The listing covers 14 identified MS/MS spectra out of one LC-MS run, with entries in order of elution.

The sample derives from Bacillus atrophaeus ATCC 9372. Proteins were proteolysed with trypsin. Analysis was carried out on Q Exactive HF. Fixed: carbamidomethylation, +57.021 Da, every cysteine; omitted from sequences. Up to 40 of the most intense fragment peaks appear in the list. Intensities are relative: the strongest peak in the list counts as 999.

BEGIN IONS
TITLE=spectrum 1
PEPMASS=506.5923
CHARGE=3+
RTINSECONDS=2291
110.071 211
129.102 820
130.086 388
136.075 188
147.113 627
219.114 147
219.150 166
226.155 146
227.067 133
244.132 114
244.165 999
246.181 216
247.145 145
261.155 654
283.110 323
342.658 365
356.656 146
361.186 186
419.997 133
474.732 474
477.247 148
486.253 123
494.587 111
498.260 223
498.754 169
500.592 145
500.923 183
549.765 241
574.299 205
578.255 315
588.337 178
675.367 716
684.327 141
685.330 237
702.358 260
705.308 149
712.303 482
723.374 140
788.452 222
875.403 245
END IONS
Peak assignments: immonium H = 110.071, y1-H2O = 129.102, y1-NH3 = 130.086, immonium Y = 136.075, y1 = 147.113, b2-H2O = 227.067, y2 = 246.181, b6-H2O^2 = 356.656, precursor-H2O^3 = 500.592, precursor-H2O^3+i = 500.923, b11-H2O^2 = 578.255, y6 = 588.337, y7 = 675.367, b6-H2O = 712.303, y8 = 788.452
Candidates, best first:
#1 EDGKYHLSGEGVVK (90%)
Mods: none; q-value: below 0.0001; Species: Bacillus atrophaeus

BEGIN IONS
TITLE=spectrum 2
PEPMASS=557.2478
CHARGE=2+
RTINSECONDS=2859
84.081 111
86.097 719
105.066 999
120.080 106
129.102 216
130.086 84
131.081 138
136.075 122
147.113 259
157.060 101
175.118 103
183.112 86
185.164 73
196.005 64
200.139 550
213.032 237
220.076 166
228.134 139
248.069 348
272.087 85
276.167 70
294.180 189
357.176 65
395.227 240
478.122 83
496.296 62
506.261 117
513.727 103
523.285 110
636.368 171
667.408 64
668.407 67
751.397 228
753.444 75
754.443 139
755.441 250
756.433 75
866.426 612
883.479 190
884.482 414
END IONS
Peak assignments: immonium K-NH3 = 84.081, immonium L/I = 86.097, immonium F = 120.080, y1-H2O = 129.102, y1-NH3 = 130.086, y1 = 147.113, a2 = 220.076, b2 = 248.069, y2-H2O = 276.167, y2 = 294.180, int. DIQ = 357.176, y3 = 395.227, b4 = 478.122, y4-NH3 = 506.261, y8^2 = 513.727, y4 = 523.285, y5 = 636.368, y6 = 751.397, y7 = 866.426
Candidates, best first:
#1 SCDDIQTFK (99%)
Mods: only the fixed ones; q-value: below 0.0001; Species: Bacillus atrophaeus

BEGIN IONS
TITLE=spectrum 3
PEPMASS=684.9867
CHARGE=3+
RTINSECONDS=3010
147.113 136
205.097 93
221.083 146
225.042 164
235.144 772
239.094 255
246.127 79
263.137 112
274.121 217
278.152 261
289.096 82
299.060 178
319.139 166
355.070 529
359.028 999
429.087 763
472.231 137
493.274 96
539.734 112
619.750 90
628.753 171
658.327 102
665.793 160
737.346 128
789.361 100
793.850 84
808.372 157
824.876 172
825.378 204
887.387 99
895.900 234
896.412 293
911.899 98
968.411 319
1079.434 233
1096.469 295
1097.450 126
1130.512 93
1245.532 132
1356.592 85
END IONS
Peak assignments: y1 = 147.113, a2 = 235.144, b2 = 263.137, y2 = 278.152, int. GFN = 319.139, y5 = 658.327, y13^2 = 793.850, y15-NH3^2 = 887.387, y15^2 = 895.900, y9 = 1130.512, y10 = 1245.532, y11-NH3 = 1356.592
Candidates, best first:
#1 YVGFNVQDETQNHKDMK (90%)
Mods: none; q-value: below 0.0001; Species: Bacillus atrophaeus

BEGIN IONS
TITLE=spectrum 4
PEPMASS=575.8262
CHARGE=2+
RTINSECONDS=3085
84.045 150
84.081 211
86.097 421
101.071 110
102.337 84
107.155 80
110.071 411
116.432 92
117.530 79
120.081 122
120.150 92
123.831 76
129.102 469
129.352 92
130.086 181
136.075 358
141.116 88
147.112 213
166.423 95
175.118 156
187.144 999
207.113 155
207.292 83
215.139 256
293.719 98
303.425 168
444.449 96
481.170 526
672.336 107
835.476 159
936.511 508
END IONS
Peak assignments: immonium Q-NH3 = 84.045, immonium K-NH3 = 84.081, immonium L/I = 86.097, immonium Q = 101.071, immonium F = 120.081, y1-H2O = 129.102, y1-NH3 = 130.086, y1 = 147.112, a2 = 187.144, b2 = 215.139, y7 = 835.476, y8 = 936.511
Candidates, best first:
#1 TITFQIKGDK (90%)
Mods: none; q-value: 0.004; Species: Bacillus atrophaeus

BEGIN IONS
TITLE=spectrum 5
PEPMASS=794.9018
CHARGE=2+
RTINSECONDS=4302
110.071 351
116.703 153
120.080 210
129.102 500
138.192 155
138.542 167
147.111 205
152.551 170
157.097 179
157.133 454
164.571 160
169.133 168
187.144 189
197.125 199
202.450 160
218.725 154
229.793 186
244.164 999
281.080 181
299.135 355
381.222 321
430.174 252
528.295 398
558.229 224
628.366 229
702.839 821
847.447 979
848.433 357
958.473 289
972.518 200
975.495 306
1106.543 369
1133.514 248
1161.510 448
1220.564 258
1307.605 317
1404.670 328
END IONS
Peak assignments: immonium H = 110.071, immonium F = 120.080, y1-H2O = 129.102, y1 = 147.111, a2 = 157.133, y2 = 244.164, int. PSN = 299.135, y3 = 381.222, int. PSNM = 430.174, y4 = 528.295, int. PSNMQ = 558.229, y12^2 = 702.839, y7 = 847.447, y8-NH3 = 958.473, y8 = 975.495, y9 = 1106.543, y10 = 1220.564, y11 = 1307.605, y12 = 1404.670
Candidates, best first:
#1 AIPSNMQGYVFHPK (99%)
Mods: none; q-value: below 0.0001; Species: Bacillus atrophaeus

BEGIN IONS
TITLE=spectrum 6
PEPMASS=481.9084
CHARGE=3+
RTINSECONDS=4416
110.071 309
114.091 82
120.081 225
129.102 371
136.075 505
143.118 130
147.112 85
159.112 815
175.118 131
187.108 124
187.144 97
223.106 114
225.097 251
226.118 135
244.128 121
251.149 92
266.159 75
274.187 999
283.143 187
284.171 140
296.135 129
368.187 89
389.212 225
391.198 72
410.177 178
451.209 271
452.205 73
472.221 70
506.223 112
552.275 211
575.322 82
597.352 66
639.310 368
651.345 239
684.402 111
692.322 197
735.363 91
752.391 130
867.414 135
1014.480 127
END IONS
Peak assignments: immonium F = 120.081, immonium Y = 136.075, a2 = 159.112, y1 = 175.118, b2 = 187.108, int. DK = 244.128, y2 = 274.187, y6-NH3^2 = 368.187, y3 = 389.212, int. DKF = 391.198, int. DKFD = 506.223, y4 = 552.275, y5 = 639.310, b6 = 692.322, y6-NH3 = 735.363, y6 = 752.391, y7 = 867.414, y8 = 1014.480
Candidates, best first:
#1 SVDKFDLSYDVR (99%)
Mods: none; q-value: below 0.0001; Species: Bacillus atrophaeus

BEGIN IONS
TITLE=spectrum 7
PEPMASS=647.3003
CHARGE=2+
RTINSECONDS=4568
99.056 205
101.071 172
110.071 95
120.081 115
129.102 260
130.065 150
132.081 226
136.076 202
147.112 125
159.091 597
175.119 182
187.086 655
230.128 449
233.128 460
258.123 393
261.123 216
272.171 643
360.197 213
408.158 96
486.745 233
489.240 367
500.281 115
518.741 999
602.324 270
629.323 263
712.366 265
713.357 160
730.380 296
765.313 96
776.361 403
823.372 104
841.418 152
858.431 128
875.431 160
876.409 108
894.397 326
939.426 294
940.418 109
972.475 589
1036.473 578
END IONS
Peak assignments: immonium Y = 136.076, immonium W = 159.091, y1 = 175.119, a2 = 230.128, int. PY-CO = 233.128, b2 = 258.123, int. PY = 261.123, y2 = 272.171, int. PYM[+15.9949] = 408.158, y8-CH4SO^2 = 486.745, y4 = 500.281, y8^2 = 518.741, y5 = 629.323, int. PYM[+15.9949]EVE = 765.313, y6 = 776.361, y7 = 939.426, y8-CH4SO = 972.475, y8 = 1036.473
Candidates, best first:
#1 AWPYM[+15.9949]EVEPR (99%)
Mods: oxidation on M5; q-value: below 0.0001; Species: Bacillus atrophaeus

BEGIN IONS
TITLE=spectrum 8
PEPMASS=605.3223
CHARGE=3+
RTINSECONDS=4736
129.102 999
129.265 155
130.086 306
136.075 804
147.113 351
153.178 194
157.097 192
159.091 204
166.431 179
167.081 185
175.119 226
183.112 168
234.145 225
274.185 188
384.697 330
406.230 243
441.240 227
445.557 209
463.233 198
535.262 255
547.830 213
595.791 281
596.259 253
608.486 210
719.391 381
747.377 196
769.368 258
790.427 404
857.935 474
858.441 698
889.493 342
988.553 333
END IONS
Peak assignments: a2 = 129.102, y1-NH3 = 130.086, y1 = 147.113, b2 = 157.097, y2 = 234.145, y4 = 406.230, b9^2 = 463.233, y5 = 535.262, y7 = 719.391, y8 = 790.427, y17^2 = 857.935, y17^2+i = 858.441, y9 = 889.493, y10 = 988.553
Candidates, best first:
#1 VGSMDAHKVVAAIETASK (99%)
Mods: none; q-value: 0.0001; Species: Bacillus atrophaeus

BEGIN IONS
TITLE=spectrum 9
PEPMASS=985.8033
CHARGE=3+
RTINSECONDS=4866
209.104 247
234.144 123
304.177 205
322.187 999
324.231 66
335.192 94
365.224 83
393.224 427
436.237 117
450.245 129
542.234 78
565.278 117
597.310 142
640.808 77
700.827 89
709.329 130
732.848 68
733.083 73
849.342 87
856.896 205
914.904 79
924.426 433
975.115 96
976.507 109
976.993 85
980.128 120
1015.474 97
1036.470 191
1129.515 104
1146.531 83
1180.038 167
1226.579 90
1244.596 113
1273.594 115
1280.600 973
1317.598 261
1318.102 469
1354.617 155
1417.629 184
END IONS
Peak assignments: int. HA = 209.104, y2 = 234.144, b3-H2O = 304.177, b3 = 322.187, y3 = 335.192, b4 = 393.224, y4 = 436.237, b5 = 450.245, y5 = 565.278, b6 = 597.310, y11^2 = 640.808, y12-NH3^2 = 700.827, y12^2 = 709.329, y15^2 = 856.896, y25^3 = 924.426, precursor-NH3^3 = 980.128, y9 = 1036.470, y20^2 = 1129.515, b21^2 = 1146.531, y21^2 = 1180.038, y22-H2O^2 = 1244.596, y23-NH3^2 = 1273.594, y11 = 1280.600, y24^2 = 1317.598, y24^2+i = 1318.102
Candidates, best first:
#1 AIHAGFTSVMIDASHHPFEENVETTSK (99%)
Mods: none; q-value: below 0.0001; Species: Bacillus atrophaeus

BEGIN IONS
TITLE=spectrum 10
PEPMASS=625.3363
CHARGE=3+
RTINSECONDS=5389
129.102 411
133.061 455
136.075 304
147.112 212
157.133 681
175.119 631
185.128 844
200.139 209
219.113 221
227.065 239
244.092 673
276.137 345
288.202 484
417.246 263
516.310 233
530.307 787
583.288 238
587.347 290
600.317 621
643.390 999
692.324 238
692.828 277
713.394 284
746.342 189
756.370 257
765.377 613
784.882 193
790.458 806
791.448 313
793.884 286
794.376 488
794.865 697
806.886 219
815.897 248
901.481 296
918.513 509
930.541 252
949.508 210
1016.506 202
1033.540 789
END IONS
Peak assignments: y1 = 175.119, int. QD = 244.092, b2 = 276.137, y2 = 288.202, y4 = 530.307, b5-NH3 = 583.288, b5 = 600.317, y5 = 643.390, b6 = 713.394, y6 = 790.458, y7-NH3 = 901.481, y7 = 918.513, y8-NH3 = 1016.506, y8 = 1033.540
Candidates, best first:
#1 M[+15.9949]KPINIQDQFLNQIR (99%)
Mods: oxidation on M1; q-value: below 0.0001; Species: Bacillus atrophaeus

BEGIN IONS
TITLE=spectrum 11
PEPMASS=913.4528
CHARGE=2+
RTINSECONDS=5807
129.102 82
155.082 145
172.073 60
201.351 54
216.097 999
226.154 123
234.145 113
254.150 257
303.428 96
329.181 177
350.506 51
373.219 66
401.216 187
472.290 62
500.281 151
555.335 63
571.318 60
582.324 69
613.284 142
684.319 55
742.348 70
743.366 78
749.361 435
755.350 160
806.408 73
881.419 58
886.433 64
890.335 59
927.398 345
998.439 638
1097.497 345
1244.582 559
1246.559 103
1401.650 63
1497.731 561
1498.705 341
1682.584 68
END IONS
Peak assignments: y1-H2O = 129.102, int. PG = 155.082, b2 = 216.097, y2 = 234.145, int. PGV = 254.150, b3 = 329.181, int. PGVF = 401.216, b6 = 582.324, y5 = 613.284, y6 = 684.319, y15^2 = 749.361, y7 = 755.350, y9 = 927.398, y10 = 998.439, y11 = 1097.497, y12 = 1244.582, y15 = 1497.731
Candidates, best first:
#1 TNLPGVFVAGDAASYESK (99%)
Mods: none; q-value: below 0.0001; Species: Bacillus atrophaeus

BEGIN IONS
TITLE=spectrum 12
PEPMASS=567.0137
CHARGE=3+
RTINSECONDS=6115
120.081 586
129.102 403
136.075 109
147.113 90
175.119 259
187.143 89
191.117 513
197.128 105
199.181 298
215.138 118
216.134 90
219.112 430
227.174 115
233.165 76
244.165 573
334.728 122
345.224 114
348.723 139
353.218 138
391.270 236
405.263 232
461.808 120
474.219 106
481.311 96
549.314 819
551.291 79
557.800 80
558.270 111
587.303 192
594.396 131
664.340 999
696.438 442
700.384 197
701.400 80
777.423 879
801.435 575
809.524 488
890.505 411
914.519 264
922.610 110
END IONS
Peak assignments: immonium F = 120.081, y1 = 175.119, int. LI-CO = 199.181, b2 = 216.134, int. LI = 227.174, y3 = 345.224, b7^2 = 348.723, int. PAAL = 353.218, b8^2 = 405.263, b9^2 = 461.808, y5 = 549.314, y6 = 664.340, b7 = 696.438, y7 = 777.423, b8 = 809.524, y8 = 890.505, b9 = 922.610
Candidates, best first:
#1 SKKPAALIILDGFGLR (99%)
Mods: none; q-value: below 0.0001; Species: Bacillus atrophaeus

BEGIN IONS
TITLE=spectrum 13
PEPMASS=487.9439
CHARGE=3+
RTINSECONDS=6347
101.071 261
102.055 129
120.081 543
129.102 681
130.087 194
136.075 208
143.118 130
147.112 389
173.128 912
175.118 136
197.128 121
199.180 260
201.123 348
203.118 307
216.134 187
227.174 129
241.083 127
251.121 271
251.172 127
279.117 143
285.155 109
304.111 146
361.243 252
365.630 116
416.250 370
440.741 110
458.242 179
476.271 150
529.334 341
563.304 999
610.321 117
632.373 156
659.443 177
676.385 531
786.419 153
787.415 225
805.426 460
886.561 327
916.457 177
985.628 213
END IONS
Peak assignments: immonium Q = 101.071, immonium E = 102.055, y1-H2O = 129.102, y1-NH3 = 130.087, y1 = 147.112, int. SL-CO = 173.128, int. LI-CO = 199.180, int. SL = 201.123, b2 = 216.134, int. LI = 227.174, b3-H2O = 285.155, int. SDT = 304.111, y3 = 361.243, b4 = 416.250, y8-H2O^2 = 458.242, y4 = 476.271, b5 = 529.334, y5 = 563.304, y6 = 676.385, y7-H2O = 787.415, y7 = 805.426, y8-NH3 = 916.457
Candidates, best first:
#1 SKSLIQEISDTLK (99%)
Mods: none; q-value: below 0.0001; Species: Bacillus atrophaeus

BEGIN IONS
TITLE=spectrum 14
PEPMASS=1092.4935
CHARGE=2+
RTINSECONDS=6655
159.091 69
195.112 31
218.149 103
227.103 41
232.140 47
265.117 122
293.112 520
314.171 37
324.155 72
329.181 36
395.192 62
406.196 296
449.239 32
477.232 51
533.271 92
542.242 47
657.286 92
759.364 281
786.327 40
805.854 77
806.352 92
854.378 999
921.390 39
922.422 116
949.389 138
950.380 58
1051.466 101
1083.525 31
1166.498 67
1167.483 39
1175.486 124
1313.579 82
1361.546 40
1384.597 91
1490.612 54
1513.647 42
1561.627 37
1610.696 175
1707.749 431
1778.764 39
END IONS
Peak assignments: immonium W = 159.091, int. PP = 195.112, y2 = 218.149, int. PE = 227.103, a2 = 265.117, b2 = 293.112, int. ELA = 314.171, int. PPE = 324.155, y3-H2O = 329.181, int. APPE = 395.192, b3 = 406.196, a4 = 449.239, b4 = 477.232, y4 = 533.271, y10^2 = 657.286, y6 = 759.364, y13^2 = 805.854, y13^2+i = 806.352, y14^2 = 854.378, y7 = 922.422, y8 = 1051.466, y9 = 1166.498, y11 = 1384.597, y12 = 1513.647, y13 = 1610.696, y14 = 1707.749
Candidates, best first:
#1 YELAPPEAFDEYPEWEAK (99%)
Mods: none; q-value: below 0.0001; Species: Bacillus atrophaeus